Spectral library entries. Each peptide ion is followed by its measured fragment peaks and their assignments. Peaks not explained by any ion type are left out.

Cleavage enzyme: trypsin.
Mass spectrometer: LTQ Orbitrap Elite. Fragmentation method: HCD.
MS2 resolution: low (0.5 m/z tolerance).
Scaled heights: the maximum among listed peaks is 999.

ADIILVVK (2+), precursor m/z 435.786
[129.09,232] = y1-H2O+
[147.13,392] = y1+
[159.03,477] = a2+
[170.12,52] = b2-NH3+
[187.12,415] = b2+
[246.18,657] = y2+
[272.13,78] = a3+
[300.14,241] = b3+
[345.28,383] = y3+
[413.25,133] = b4+
[458.39,866] = y4+
[459.40,160] = y4+ isotope
[526.42,47] = b5+
[571.44,999] = y5+
[572.45,255] = y5+ isotope
[684.53,649] = y6+
[685.49,240] = y6+ isotope
[799.57,372] = y7+
[800.54,144] = y7+ isotope
Confidence in the match: firm, 99%

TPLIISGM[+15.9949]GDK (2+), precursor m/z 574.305
[129.11,246] = y1-H2O+
[147.05,128] = y1+
[171.05,285] = a2+
[199.13,417] = b2+
[312.24,590] = b3+
[397.31,128] = a4+
[425.30,305] = b4+
[520.40,85] = b5-H2O+
[523.65,598] = y10++
[565.19,135] = parent-H2O++
[610.24,389] = y6+
[611.23,122] = y6+ isotope
[654.42,79] = a7+
[723.34,999] = y7+
[724.35,206] = y7+ isotope
[836.45,545] = y8+
[837.42,198] = y8+ isotope
[949.55,279] = y9+
[950.59,107] = y9+ isotope
Confidence in the match: firm, 99%

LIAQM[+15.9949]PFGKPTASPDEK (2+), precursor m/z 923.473
[199.17,338] = a2+
[227.15,296] = b2+
[258.10,232] = y2-H2O+
[276.14,484] = y2+
[298.19,86] = b3+
[426.29,174] = b4+
[488.30,474] = y4+
[489.28,121] = y4+ isotope
[573.48,236] = b5+
[575.30,87] = y5+
[628.31,150] = y6-H2O+ or y12-H2O++
[637.50,156] = y12++
[710.85,196] = y13++
[810.70,499] = y15++
[844.44,697] = y8+
[845.47,248] = y8+ isotope
[972.72,80] = y9+
[1029.61,204] = y10+
[1030.56,125] = y10+ isotope
[1255.65,83] = y12-H2O+
[1256.67,93] = y12-NH3+
[1273.69,999] = y12+
[1274.67,644] = y12+ isotope
Confidence in the match: firm, 99%

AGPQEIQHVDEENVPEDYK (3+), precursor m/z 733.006
[226.12,112] = b3+
[310.21,155] = y2+
[425.18,38] = y3+
[431.38,44] = b8++
[596.35,50] = b6+
[651.36,450] = y5+
[652.36,131] = y5+ isotope
[667.41,71] = b12++
[690.62,999] = y17+++
[709.49,88] = y18+++
[715.44,90] = b13-H2O++
[724.51,185] = b13++ or b7+
[737.54,114] = y12++
[750.47,57] = y6+
[751.45,36] = y6+ isotope
[774.10,85] = b14++
[858.10,125] = y14++
[864.48,72] = y7+
[922.70,225] = y15++
[986.65,104] = y16++
[993.49,49] = y8+
[1063.60,40] = y18++
[1122.60,37] = y9+
[1237.56,106] = y10+
[1238.59,51] = y10+ isotope
Confidence in the match: firm, 99%

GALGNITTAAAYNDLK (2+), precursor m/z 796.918
[147.10,95] = y1+
[242.17,174] = b3+
[260.23,144] = y2+
[299.14,133] = b4+
[375.25,126] = y3+
[385.12,67] = a5+
[396.22,469] = b5-NH3+
[397.15,138] = b5-NH3+ isotope
[413.21,123] = b5+
[424.21,74] = y8-H2O++
[472.23,60] = y4-NH3+
[489.30,269] = y4+
[490.30,64] = y4+ isotope
[498.32,63] = a6+
[509.27,403] = b6-NH3+
[510.18,135] = b6-NH3+ isotope
[526.31,155] = b6+
[610.33,60] = b7-NH3+
[652.40,285] = y5+
[653.38,91] = y5+ isotope
[723.37,303] = y6+
[724.37,92] = y6+ isotope
[794.45,335] = y7+
[865.52,329] = y8+
[866.51,154] = y8+ isotope
[966.52,488] = y9+
[967.55,278] = y9+ isotope
[1067.60,999] = y10+
[1068.56,630] = y10+ isotope
[1180.68,244] = y11+
[1181.66,138] = y11+ isotope
[1351.82,158] = y13+
[1352.82,140] = y13+ isotope
Confidence in the match: firm, 99%